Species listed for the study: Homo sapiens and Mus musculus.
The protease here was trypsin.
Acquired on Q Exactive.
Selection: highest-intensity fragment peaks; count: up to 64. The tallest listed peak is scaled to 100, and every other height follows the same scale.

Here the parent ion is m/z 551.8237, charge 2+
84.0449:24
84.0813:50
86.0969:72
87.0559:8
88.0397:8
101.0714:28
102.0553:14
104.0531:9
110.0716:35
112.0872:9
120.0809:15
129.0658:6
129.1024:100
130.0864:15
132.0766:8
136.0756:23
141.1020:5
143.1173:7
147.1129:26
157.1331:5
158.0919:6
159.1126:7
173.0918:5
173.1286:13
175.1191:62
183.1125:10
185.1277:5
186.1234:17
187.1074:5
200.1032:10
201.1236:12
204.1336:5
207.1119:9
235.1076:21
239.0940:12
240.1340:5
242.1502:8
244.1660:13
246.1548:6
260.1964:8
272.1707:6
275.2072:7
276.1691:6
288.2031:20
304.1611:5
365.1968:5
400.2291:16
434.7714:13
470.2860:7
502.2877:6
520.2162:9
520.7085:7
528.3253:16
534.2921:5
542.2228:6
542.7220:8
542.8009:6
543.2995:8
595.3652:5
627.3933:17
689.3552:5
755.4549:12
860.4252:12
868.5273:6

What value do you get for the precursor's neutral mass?
That works out to 1101.633 Da: (m/z − 1.00728) × 2.

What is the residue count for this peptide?
Peptide length = 9 residues.

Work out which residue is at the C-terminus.
The residue is arginine (R).

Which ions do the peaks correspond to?
m/z 175.1191: y1
m/z 400.2291: y3
m/z 528.3253: y4
m/z 627.3933: y5
m/z 755.4549: y6
m/z 868.5273: y7
m/z 434.7714: y7^2
m/z 470.2860: y8^2
m/z 235.1076: b2
m/z 158.0919: y1-NH3
m/z 207.1119: a2
m/z 84.0449: immonium Q-NH3
m/z 84.0813: immonium K-NH3
m/z 86.0969: immonium L/I
m/z 101.0714: immonium Q
m/z 112.0872: immonium R-NH3
m/z 136.0756: immonium Y

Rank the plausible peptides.
YALQVKPQR
Assignment confidence: 0.99

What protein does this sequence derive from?
Elongation factor-like GTPase 1 (EFL1, Q7Z2Z2, Homo sapiens), residues 971 to 979; it is shared, with other genes numbering 1.

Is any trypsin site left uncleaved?
It has none.

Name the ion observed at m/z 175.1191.
m/z 175.1191, ion y1, the last residue (R), charge 1+.

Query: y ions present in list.
y1, y3, y4, y5, y6, y7 and y8.